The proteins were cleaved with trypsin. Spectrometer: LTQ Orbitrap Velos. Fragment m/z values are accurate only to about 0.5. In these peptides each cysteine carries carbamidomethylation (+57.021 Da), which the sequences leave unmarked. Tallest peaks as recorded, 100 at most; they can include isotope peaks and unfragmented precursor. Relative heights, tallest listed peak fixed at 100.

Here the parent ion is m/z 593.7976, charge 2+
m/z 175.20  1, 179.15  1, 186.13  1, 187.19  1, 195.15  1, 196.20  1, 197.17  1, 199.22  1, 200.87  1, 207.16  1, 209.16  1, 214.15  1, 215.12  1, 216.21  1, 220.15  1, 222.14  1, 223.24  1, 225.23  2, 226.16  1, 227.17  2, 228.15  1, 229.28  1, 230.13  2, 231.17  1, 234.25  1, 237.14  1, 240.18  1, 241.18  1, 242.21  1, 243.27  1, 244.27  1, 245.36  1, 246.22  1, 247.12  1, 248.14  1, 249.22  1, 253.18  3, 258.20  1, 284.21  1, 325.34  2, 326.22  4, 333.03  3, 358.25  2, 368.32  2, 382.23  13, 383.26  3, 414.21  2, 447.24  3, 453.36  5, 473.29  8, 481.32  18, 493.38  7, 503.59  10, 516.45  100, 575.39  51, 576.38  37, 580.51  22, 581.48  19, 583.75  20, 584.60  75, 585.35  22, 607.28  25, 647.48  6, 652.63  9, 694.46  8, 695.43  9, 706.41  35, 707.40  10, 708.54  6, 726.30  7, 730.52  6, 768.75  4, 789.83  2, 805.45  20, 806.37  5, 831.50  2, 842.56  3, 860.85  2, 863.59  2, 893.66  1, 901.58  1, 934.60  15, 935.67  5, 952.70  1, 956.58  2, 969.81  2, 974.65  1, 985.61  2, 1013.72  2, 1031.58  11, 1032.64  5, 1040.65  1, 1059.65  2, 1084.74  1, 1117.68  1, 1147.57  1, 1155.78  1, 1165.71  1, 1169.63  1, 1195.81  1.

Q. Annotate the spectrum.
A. 516.45 (y9^2), 584.60 (prec-18^2), 706.41 (y6), 607.28 (y5), 580.51 (b5), 805.45 (y7), 481.32 (b4), 934.60 (y8), 382.23 (b3), 1031.58 (y9), 707.40 (y6 13C), 694.46 (b6), 493.38 (y4), 935.67 (y8 13C), 453.36 (a4), 1032.64 (y9 13C), 806.37 (y7 13C), 383.26 (b3 13C), 253.18 (b2), 225.23 (a2)

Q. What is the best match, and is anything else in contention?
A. [Acetyl]-LPEVVNCSAR (confidence 90%)